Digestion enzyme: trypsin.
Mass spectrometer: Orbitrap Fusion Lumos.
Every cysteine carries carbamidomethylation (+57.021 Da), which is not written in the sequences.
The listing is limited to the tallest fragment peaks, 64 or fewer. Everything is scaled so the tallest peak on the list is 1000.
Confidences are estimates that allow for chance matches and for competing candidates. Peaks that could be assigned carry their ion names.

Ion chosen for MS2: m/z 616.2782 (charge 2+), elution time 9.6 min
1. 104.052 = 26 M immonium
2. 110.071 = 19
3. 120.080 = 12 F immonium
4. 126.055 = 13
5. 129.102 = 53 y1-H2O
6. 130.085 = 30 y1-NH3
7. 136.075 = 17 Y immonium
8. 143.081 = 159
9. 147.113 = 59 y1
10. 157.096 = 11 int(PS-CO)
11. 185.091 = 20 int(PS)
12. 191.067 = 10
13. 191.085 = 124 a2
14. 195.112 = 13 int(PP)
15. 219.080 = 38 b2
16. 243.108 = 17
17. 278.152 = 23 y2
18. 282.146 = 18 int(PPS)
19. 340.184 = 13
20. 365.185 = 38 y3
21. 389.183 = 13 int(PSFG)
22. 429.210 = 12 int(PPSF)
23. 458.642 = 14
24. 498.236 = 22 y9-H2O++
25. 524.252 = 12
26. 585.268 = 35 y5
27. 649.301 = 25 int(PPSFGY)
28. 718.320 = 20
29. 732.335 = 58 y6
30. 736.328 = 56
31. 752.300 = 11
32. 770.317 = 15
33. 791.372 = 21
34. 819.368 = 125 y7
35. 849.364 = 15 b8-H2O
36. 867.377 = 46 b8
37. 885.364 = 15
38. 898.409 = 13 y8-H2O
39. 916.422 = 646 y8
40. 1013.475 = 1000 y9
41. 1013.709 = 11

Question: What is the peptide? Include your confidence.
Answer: SMPPSFGYSMK
ID confidence: 0.99